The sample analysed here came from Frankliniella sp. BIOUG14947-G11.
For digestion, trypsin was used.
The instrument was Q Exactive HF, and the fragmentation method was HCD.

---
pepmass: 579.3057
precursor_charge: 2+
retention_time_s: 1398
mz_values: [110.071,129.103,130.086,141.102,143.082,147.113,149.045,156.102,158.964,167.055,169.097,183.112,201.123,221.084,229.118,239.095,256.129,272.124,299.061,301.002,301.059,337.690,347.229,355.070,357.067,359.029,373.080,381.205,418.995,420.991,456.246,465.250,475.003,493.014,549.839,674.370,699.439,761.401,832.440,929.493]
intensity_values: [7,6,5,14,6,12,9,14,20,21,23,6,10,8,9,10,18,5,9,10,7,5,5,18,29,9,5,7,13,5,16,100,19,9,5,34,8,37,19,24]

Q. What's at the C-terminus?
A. K, lysine.

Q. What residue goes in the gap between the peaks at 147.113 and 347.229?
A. The interval measures 200.116 and matches lysine (K) with lactylation, residue mass 200.116.

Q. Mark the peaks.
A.
147.113,y1 +K
347.229,y2 +K[+72.0211]
674.370,y5 +PET
337.690,y5++
761.401,y6 +S
381.205,y6++
832.440,y7 +A
929.493,y8 +P
465.250,y8++
229.118,b2 +LD
129.103,y1-H2O
130.086,y1-NH3
456.246,y8-H2O++
201.123,a2
141.102,PA-CO internal
169.097,PA internal
256.129,PAS internal

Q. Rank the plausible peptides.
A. {"LDPASPETK[+72.0211]K": "90%"}

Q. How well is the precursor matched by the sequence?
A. The mass error is -0.6 ppm, as the calculated m/z is 579.3061.

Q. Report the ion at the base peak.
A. Peak m/z 465.250 -> y8++: the last 8 residues (PASPETKK), charge 2+.